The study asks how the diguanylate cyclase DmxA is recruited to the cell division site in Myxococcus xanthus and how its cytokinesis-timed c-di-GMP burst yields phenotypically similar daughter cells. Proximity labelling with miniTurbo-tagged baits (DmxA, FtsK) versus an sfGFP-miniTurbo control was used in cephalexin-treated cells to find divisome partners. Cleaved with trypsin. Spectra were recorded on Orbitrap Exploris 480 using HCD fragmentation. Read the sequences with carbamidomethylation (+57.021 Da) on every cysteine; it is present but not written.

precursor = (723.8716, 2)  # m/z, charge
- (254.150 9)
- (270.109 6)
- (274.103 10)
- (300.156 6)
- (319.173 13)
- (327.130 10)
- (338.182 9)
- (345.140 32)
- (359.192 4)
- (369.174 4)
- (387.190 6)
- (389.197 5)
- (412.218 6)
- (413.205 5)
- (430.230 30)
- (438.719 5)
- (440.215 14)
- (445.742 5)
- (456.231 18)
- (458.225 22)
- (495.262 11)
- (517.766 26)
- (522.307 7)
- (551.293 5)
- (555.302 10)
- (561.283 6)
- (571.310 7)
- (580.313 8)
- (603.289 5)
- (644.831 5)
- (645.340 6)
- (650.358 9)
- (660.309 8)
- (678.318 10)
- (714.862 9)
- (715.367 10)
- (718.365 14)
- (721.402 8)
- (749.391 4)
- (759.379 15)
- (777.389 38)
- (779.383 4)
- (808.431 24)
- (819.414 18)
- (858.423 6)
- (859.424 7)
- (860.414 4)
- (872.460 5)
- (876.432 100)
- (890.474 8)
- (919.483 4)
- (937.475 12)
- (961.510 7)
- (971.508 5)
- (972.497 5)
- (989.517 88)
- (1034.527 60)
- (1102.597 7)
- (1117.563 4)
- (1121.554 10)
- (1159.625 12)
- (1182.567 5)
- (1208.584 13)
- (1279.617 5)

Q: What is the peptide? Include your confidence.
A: ASEGIIGTYVHSGR
Estimated confidence: 99%

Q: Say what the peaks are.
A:
y3 319.17
y4 456.23
y5 555.30
y6 718.37
y7 819.41
y8 876.43
y8²⁺ 438.72
y9 989.52
y9²⁺ 495.26
y10 1102.60
y11 1159.63
y11²⁺ 580.31
y12²⁺ 644.83
b4 345.14
b5 458.23
b6 571.31
y8-H2O 858.42
y9-H2O 971.51
y9-NH3 972.50
b3-H2O 270.11
b4-H2O 327.13
b5-H2O 440.22
a5 430.23
p-H2O²⁺ 714.86
p-NH3²⁺ 715.37
int SEG 274.10
int EGI 300.16
int SEGI 387.19
y8-H2O iso1 859.42